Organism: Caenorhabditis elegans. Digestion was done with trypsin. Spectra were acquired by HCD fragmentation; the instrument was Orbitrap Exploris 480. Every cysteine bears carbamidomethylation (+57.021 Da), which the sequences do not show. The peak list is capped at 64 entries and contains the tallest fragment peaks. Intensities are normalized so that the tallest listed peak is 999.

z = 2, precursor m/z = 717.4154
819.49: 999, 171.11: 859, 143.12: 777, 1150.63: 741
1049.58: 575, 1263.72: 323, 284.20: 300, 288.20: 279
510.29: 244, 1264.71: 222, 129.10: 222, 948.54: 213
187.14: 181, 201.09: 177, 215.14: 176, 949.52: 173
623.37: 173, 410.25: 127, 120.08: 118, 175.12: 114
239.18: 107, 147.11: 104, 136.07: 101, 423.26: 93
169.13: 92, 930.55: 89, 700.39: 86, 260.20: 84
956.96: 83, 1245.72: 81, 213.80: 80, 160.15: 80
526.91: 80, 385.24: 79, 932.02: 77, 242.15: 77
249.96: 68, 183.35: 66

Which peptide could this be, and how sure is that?
AVLTTEPVISYLK
ID confidence: firm, 99%

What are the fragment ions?
ion	m/z
y1	147.11
y2	260.20
y3	423.26
y4	510.29
y5	623.37
y7	819.49
y7^2	410.25
y8	948.54
y9	1049.58
y10	1150.63
y11	1263.72
b2	171.11
b3	284.20
b4	385.24
y1-18	129.10
y11-18	1245.72
a2	143.12
int(LT-28)	187.14
int(LT)	215.14
imm. Y	136.07

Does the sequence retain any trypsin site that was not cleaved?
None present.

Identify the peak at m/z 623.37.
The m/z 623.37 peak is y5, meaning the last 5 residues (ISYLK), charge 1+.

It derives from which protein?
F-box domain-containing protein (C39B5.2, Q9N5W7), residues 261 to 273.